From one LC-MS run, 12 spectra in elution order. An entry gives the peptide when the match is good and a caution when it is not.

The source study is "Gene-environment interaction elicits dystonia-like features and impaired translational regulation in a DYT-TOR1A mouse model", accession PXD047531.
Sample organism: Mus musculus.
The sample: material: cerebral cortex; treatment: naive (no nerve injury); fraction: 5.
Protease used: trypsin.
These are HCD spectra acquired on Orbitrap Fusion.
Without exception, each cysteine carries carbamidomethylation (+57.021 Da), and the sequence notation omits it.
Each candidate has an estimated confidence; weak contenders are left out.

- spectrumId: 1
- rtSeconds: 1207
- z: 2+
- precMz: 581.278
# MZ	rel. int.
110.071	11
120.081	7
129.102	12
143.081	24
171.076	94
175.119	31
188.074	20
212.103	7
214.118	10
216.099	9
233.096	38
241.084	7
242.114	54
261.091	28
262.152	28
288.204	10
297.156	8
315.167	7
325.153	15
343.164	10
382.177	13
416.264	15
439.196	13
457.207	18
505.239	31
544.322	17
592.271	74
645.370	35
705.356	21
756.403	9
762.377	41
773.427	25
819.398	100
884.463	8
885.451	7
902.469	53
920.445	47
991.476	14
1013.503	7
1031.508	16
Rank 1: [Delta:H(2)C(2)]-SGATGGLSGGESR
Confidence in the match: good, 85%
Calculated monoisotopic mass: 1160.5422 Da | Bonds covered: 9 of 12 | Source protein: Centromere protein V (Cenpv, Q9CXS4) | Measured neutral mass: 1160.541 Da
Fragment matches: {"819.40": "y9", "171.08": "b2", "592.27": "y6", "242.11": "b3", "920.45": "y10", "762.38": "y8", "505.24": "y5", "175.12": "y1", "262.15": "y2", "143.08": "a2", "705.36": "y7", "457.21": "b6", "325.15": "b4-H2O", "991.48": "y11", "439.20": "b6-H2O", "382.18": "b5-H2O", "214.12": "a3", "343.16": "b4", "216.10": "TGG internal", "315.17": "a4"}

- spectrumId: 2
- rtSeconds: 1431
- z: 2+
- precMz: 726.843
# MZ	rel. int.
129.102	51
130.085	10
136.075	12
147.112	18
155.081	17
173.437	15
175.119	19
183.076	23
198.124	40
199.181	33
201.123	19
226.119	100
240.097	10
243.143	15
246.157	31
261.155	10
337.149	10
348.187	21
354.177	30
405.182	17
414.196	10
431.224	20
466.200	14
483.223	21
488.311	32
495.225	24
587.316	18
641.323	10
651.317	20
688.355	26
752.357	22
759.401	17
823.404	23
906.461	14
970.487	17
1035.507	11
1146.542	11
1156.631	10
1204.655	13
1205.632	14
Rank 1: [Delta:H(2)C(2)]-AQQEFATGVM[Oxidation]SNK
Confidence in the match: good, 90%
Calculated monoisotopic mass: 1451.6715 Da | Bonds covered: 10 of 12 | Source protein: Secretory carrier-associated membrane protein 1 (Scamp1, Q8K021) | Measured neutral mass: 1451.671 Da
Fragment matches: {"226.12": "b2", "129.10": "y1-H2O", "198.12": "a2", "354.18": "b3", "495.23": "y4", "823.40": "y8", "752.36": "y7", "483.22": "b4", "348.19": "y3", "431.22": "y4-CH4SO", "651.32": "y6", "147.11": "y1", "587.32": "y6-CH4SO", "759.40": "y8-CH4SO", "405.18": "TGVM[Oxidation] internal", "243.14": "y2-H2O", "466.20": "b4-NH3", "1035.51": "y10-CH4SO", "337.15": "b3-NH3", "261.16": "y2", "130.09": "y1-NH3"}

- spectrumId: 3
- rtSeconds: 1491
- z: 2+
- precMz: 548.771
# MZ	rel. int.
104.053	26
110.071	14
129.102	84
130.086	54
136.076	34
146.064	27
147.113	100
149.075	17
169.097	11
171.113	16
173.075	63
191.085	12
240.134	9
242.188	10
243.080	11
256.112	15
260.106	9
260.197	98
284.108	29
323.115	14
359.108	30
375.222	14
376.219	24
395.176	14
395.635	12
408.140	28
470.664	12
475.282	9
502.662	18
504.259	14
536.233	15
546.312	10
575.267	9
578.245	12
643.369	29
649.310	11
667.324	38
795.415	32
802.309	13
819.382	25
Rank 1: [Delta:H(2)C(2)]-M[Oxidation]QKYEDIK
Confidence in the match: good, 90%
Calculated monoisotopic mass: 1095.5270 Da | Bonds covered: 6 of 7 | Source protein: Neuronal membrane glycoprotein M6-a (Gpm6a, P35802) | Measured neutral mass: 1095.527 Da
Fragment matches: {"147.11": "y1", "260.20": "y2", "129.10": "y1-H2O", "130.09": "y1-NH3", "667.32": "y5", "136.08": "Y immonium", "795.42": "y6", "284.11": "b2-H2O", "408.14": "YED internal", "146.06": "a1", "104.05": "M immonium", "536.23": "KYED internal", "504.26": "y4", "375.22": "y3", "649.31": "y5-H2O", "575.27": "b4-H2O"}

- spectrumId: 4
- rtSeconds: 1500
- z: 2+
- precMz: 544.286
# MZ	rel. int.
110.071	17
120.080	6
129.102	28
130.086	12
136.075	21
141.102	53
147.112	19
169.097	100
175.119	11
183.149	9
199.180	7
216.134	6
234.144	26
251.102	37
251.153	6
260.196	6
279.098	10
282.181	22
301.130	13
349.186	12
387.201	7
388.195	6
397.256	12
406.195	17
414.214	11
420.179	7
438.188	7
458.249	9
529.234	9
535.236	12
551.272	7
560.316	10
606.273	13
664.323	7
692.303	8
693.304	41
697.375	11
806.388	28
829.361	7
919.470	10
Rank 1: [Delta:H(2)C(2)]-AAIISAEGDSK
Confidence in the match: good, 85%
Calculated monoisotopic mass: 1086.5557 Da | Bonds covered: 8 of 10 | Source protein: Prohibitin 1 (Phb1, P67778) | Measured neutral mass: 1086.557 Da
Fragment matches: {"169.10": "b2", "141.10": "a2", "693.30": "y7", "129.10": "y1-H2O", "806.39": "y8", "234.14": "y2", "282.18": "b3", "147.11": "y1", "406.20": "y4", "606.27": "y6", "130.09": "y1-NH3", "535.24": "y5", "919.47": "y9", "216.13": "y2-H2O"}

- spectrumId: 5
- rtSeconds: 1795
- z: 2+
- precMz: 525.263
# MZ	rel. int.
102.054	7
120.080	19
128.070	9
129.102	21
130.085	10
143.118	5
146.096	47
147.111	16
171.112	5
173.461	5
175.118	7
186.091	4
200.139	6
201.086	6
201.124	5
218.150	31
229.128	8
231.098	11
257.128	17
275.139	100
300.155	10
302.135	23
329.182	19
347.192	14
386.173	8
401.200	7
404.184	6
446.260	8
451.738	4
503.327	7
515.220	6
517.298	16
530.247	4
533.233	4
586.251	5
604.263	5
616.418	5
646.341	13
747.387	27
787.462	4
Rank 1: [Delta:H(2)C(2)]-EFTEAVEAK
Confidence in the match: good, 90%
Calculated monoisotopic mass: 1048.5077 Da | Bonds covered: 7 of 8 | Measured neutral mass: 1048.511 Da
Fragment matches: {"275.14": "a2", "218.15": "y2", "747.39": "y7", "302.14": "TEA internal", "129.10": "y1-H2O", "120.08": "F immonium", "329.18": "y3-H2O", "147.11": "y1", "517.30": "y5", "347.19": "y3", "646.34": "y6", "231.10": "TE internal", "300.16": "EAV internal", "130.09": "y1-NH3", "128.07": "a1", "446.26": "y4", "386.17": "b3-H2O", "401.20": "TEAV internal", "102.05": "E immonium", "201.09": "EA internal", "404.18": "b3", "200.14": "y2-H2O", "515.22": "b4-H2O", "171.11": "AV internal", "586.25": "b5-H2O", "201.12": "y2-NH3", "143.12": "AV-CO internal", "604.26": "b5"}

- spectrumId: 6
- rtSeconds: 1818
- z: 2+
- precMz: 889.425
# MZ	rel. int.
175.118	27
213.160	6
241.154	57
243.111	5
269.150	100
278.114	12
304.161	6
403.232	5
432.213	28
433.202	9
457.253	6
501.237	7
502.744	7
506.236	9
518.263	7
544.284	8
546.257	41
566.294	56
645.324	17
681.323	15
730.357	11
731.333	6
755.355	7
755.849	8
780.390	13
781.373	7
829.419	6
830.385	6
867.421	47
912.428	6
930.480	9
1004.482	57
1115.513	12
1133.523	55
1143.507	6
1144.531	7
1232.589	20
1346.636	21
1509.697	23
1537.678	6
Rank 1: [Delta:H(2)C(2)]-IEYNVEHSVDYVER
Confidence in the match: good, 90%
Calculated monoisotopic mass: 1776.8319 Da | Bonds covered: 12 of 13 | Source protein: Syntaxin-1B (Stx1b, P61264) | Measured neutral mass: 1776.835 Da
Fragment matches: {"269.15": "b2", "1004.48": "y8", "241.15": "a2", "566.29": "y4", "1133.52": "y9", "867.42": "y7", "546.26": "b4", "432.21": "b3", "175.12": "y1", "1509.70": "y12", "1346.64": "y11", "1232.59": "y10", "645.32": "b5", "681.32": "y5", "780.39": "y6", "278.11": "YN internal", "1115.51": "y9-H2O", "502.74": "y8²⁺", "755.36": "y12²⁺", "518.26": "a4", "304.16": "y2", "403.23": "y3"}

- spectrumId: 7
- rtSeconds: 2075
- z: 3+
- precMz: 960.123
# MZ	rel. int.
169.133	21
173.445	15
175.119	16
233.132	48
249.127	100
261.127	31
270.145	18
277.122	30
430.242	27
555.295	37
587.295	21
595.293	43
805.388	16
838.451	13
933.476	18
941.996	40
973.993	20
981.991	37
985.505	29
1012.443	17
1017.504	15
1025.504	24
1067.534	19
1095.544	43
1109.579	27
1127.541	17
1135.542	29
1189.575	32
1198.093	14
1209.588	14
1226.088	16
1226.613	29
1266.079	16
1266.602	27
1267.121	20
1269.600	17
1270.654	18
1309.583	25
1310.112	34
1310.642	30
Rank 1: M[Oxidation]LSGGFGYSPFLSITDGNM[Dioxidation]PATRPASR
Confidence in the match: speculative, 35%
Measured neutral mass: 2877.347 Da
Fragment matches: {"233.13": "a2", "595.29": "y11²⁺", "981.99": "y18²⁺", "1189.58": "y11", "261.13": "b2", "1135.54": "y21²⁺", "430.24": "y4", "1025.50": "y19²⁺", "270.15": "PAT internal", "933.48": "y17²⁺", "175.12": "y1", "1209.59": "b12-CH4SO", "838.45": "y8-NH3"}

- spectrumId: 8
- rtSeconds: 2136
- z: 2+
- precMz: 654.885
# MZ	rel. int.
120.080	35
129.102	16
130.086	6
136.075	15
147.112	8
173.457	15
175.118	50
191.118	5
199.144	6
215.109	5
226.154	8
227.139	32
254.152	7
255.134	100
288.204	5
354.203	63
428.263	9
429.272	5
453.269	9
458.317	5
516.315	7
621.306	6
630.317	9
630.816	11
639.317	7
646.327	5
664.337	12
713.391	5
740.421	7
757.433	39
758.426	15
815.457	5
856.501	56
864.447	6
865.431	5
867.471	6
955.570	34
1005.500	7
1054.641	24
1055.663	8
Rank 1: [Delta:H(2)C(2)]-IDVVVNNAGILR
Confidence in the match: good, 85%
Calculated monoisotopic mass: 1307.7561 Da | Bonds covered: 6 of 11 | Source protein: Peroxisomal multifunctional enzyme type 2 (Hsd17b4, P51660) | Measured neutral mass: 1307.755 Da
Fragment matches: {"255.13": "b2", "354.20": "b3", "856.50": "y8", "175.12": "y1", "757.43": "y7", "955.57": "y9", "227.14": "a2", "1054.64": "y10", "453.27": "b4", "199.14": "VV internal", "288.20": "y2"}

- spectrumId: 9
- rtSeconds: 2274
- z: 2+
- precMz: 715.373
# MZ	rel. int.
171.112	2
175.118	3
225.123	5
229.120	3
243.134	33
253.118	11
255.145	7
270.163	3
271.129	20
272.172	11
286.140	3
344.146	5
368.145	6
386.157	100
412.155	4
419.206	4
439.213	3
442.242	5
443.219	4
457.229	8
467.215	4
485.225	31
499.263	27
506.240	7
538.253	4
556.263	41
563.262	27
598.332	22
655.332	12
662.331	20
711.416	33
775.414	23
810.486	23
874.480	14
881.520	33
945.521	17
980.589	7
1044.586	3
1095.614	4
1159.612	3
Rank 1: [Acetyl]-DLDVAVLVGSM[Oxidation]PR
Confidence in the match: good, 85%
Calculated monoisotopic mass: 1428.7283 Da | Bonds covered: 11 of 12 | Source protein: Malate dehydrogenase, cytoplasmic (Mdh1, P14152) | Measured neutral mass: 1428.731 Da
Fragment matches: {"386.16": "b3", "556.26": "b5", "243.13": "a2", "881.52": "y9-CH4SO", "711.42": "y7-CH4SO", "485.23": "b4", "563.26": "y5", "499.26": "y5-CH4SO", "810.49": "y8-CH4SO", "775.41": "y7", "598.33": "y6-CH4SO", "662.33": "y6", "271.13": "b2", "945.52": "y9", "874.48": "y8", "655.33": "b6", "272.17": "y2", "253.12": "b2-H2O", "457.23": "a4", "255.15": "y2-NH3", "980.59": "y10-CH4SO", "506.24": "y4", "368.15": "b3-H2O", "442.24": "y4-CH4SO", "1095.61": "y11-CH4SO", "467.22": "b4-H2O", "419.21": "y3", "538.25": "b5-H2O", "229.12": "LD internal", "286.14": "DVA internal", "1044.59": "y10", "175.12": "y1", "1159.61": "y11", "171.11": "VA internal"}

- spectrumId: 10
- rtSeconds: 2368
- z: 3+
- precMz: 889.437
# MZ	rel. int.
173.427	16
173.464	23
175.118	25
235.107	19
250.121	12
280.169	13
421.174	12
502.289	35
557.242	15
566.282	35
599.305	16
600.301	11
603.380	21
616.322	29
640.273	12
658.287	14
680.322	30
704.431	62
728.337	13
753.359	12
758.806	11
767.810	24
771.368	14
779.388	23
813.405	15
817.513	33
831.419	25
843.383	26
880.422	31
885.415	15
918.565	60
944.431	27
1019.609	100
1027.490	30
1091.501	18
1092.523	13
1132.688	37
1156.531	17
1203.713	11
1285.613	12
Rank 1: [Acetyl]-TFHETLNCCGSNALTTLTTTILR
Confidence in the match: good, 85%
Calculated monoisotopic mass: 2665.2840 Da | Bonds covered: 12 of 22 | Source protein: CD81 antigen (Cd81, P35762) | Measured neutral mass: 2665.289 Da
Fragment matches: {"1019.61": "y9", "704.43": "y6", "918.57": "y8", "1132.69": "y10", "817.51": "y7", "175.12": "y1", "767.81": "b13²⁺", "603.38": "y5", "885.42": "b7", "557.24": "b4", "658.29": "b5", "771.37": "b6", "753.36": "b6-H2O", "640.27": "b5-H2O", "758.81": "b13-H2O²⁺", "1203.71": "y11"}

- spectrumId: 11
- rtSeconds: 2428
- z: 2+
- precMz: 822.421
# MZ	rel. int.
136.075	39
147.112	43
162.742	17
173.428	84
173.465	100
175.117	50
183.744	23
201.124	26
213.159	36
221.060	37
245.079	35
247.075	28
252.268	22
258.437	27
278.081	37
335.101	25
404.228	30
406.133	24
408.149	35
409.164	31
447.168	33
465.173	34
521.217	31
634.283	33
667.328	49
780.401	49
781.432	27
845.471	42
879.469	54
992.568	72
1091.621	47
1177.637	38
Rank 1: GM[Dioxidation]GGAFVLVLYDEIK
Confidence in the match: good, 90%
Calculated monoisotopic mass: 1642.8276 Da | Bonds covered: 10 of 14 | Measured neutral mass: 1642.827 Da
Fragment matches: {"992.57": "y8", "879.47": "y7", "667.33": "y5", "780.40": "y6", "1091.62": "y9", "147.11": "y1", "136.08": "Y immonium", "221.06": "b2", "278.08": "b3", "335.10": "b4", "406.13": "b5"}

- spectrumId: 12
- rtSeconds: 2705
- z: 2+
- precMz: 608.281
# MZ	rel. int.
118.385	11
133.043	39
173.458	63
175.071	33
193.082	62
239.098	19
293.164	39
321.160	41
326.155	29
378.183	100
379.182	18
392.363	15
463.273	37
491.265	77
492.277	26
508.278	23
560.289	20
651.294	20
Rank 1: [Delta:H(2)C(2)]-FFGLCCLVSS
Confidence in the match: good, 90%
Calculated monoisotopic mass: 1214.5464 Da | Bonds covered: 5 of 9 | Source protein: Regulator of G-protein signaling 7-binding protein (Rgs7bp, Q8BQP9) | Measured neutral mass: 1214.547 Da
Fragment matches: {"378.18": "b3", "491.27": "b4", "193.08": "y2", "321.16": "b2", "293.16": "a2", "133.04": "C(cam) immonium", "463.27": "a4", "175.07": "y2-H2O", "651.29": "b5"}